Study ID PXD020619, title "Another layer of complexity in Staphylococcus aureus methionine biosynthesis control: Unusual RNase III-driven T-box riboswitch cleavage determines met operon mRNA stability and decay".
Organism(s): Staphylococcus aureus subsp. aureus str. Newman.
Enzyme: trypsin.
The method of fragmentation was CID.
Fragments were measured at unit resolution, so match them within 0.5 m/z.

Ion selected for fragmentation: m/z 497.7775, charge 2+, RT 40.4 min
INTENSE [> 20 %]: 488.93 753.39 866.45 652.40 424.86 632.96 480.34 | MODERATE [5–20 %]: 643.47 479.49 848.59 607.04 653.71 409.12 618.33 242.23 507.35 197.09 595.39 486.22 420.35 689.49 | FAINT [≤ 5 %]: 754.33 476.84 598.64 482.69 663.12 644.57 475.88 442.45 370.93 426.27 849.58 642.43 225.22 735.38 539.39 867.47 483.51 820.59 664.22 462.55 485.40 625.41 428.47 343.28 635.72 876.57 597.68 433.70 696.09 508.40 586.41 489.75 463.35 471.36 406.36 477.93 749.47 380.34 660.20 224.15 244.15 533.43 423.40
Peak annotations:
224.15 → b2-H2O
225.22 → b2-NH3
242.23 → b2
343.28 → b3
424.86 → y7-H2O++
488.93 → precursor-H2O++
586.41 → b5
595.39 → y4
652.40 → y5
735.38 → y6-H2O
749.47 → b6
753.39 → y6
754.33 → y6 13C
820.59 → b7
866.45 → y7
867.47 → y7 13C
Putative peptide: KLTGWYAR (confidence 99%)
Modifications: none; Chemical formula: C47H71N13O11; Theoretical neutral mass: 993.5396 Da; Intensity explained: 57%; Bonds covered: 7 of 7; Order not fixed by the main ion series: none